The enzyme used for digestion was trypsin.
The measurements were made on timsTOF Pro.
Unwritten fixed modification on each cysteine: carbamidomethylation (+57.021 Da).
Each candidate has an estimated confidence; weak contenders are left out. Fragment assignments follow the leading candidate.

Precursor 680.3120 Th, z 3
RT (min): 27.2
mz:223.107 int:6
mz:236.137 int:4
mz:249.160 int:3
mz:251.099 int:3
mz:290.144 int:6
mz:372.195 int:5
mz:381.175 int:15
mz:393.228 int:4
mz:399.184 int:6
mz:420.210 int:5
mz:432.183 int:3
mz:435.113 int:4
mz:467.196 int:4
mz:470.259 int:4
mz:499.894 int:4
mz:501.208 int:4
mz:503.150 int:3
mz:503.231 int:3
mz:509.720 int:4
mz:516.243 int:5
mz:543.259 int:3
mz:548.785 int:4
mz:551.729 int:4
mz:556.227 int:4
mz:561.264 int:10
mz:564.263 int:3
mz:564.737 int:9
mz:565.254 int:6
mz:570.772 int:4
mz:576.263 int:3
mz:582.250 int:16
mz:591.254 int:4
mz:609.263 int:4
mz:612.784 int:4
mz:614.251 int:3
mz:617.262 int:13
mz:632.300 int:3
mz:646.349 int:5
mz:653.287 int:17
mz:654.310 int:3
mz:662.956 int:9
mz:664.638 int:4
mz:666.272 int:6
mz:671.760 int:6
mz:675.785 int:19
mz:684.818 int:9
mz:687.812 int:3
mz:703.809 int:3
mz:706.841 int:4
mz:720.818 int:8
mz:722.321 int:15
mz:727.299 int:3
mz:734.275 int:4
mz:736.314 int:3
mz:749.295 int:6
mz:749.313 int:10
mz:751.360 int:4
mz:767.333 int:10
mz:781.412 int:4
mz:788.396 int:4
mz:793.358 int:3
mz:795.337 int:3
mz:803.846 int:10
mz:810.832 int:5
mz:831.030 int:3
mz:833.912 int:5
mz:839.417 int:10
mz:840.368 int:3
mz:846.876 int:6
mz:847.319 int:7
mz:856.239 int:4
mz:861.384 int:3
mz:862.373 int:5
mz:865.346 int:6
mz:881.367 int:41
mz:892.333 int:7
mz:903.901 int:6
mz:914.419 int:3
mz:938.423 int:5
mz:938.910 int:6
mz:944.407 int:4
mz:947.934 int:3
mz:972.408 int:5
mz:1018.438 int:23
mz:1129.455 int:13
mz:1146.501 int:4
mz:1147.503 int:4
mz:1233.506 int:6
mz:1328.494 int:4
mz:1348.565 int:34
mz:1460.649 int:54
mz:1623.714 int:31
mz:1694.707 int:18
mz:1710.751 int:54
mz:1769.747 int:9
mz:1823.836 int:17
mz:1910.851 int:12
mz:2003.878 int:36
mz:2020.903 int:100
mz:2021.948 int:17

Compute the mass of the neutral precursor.
2037.914 Da [(m/z − 1.00728) × 3].

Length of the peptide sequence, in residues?
Residues: 17.

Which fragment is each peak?
290.144 [y2]; 582.250 [y4]; 653.287 [y5]; 767.333 [y6]; 881.367 [y7]; 1018.438 [y8]; 509.720 [y8 2+]; 1146.501 [y9]; 1233.506 [y10]; 617.262 [y10 2+]; 1460.649 [y12]; 1623.714 [y13]; 1710.751 [y14]; 1823.836 [y15]; 1910.851 [y16]; 749.313 [y6-H2O]; 432.183 [y7-H2O 2+]; 501.208 [y8-NH3 2+]; 1129.455 [y9-NH3]; 564.737 [y9-H2O 2+]; 722.321 [y12-NH3 2+]; 803.846 [y13-NH3 2+]; 846.876 [y14-H2O 2+]; 903.901 [y15-NH3 2+]; 399.184 [b4-NH3]; 561.264 [b5-H2O]; 788.396 [b7-H2O]; 570.772 [b10-H2O 2+]; 684.818 [b12-H2O 2+]; 720.818 [b13-NH3 2+]; 467.196 [int(NSQH)]; 1147.503 [y9 M+1]

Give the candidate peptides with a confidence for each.
QSISYINSQHNNAYEDR (0.99)